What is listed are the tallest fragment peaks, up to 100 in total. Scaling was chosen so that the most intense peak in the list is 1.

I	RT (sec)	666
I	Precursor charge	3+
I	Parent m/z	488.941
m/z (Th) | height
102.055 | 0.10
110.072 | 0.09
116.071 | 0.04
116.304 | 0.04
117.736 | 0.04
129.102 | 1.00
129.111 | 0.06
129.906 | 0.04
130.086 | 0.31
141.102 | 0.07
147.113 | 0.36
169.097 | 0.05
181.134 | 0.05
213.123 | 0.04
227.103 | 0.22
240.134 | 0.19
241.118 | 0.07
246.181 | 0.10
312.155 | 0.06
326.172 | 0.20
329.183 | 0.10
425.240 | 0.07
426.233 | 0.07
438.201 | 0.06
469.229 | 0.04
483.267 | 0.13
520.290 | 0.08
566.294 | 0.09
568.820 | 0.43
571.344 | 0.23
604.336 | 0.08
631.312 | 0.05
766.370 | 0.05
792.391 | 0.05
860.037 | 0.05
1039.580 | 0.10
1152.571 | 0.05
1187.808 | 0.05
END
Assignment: KEAPPNEKPEVVK
Reliability: very strong, 99%
Runners-up: none in contention
Mods: none | Theoretical neutral mass: 1463.7984 Da | Backbone bonds with an ion: 7 of 12 | Species: Diaphorina citri | Order taken from the database: K1-E2, P5-E7, P9-V11
Fragment matches:
| m/z | ion |
|---|---|
| 102.055 | Imm-E |
| 129.102 | y1-H2O |
| 130.086 | y1-NH3 |
| 141.102 | int(AP-CO) |
| 147.113 | y1 |
| 169.097 | int(AP) |
| 227.103 | int(PE) |
| 240.134 | b2-H2O |
| 241.118 | b2-NH3 |
| 246.181 | y2 |
| 312.155 | b3-NH3 |
| 326.172 | int(PEV) |
| 329.183 | b3 |
| 425.240 | int(PEVV) |
| 426.233 | b4 |
| 438.201 | int(PPNE) |
| 483.267 | precursor-NH3^3 |
| 520.290 | y9^2 |
| 566.294 | int(PPNEK) |
| 568.820 | y10^2 |
| 571.344 | y5 |
| 604.336 | y11^2 |
| 766.370 | b7 |
| 1039.580 | y9 |

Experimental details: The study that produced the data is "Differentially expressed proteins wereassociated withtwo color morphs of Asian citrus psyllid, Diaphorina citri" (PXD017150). The sample is from Diaphorina citri. The digesting enzyme was trypsin. Measured on Q Exactive.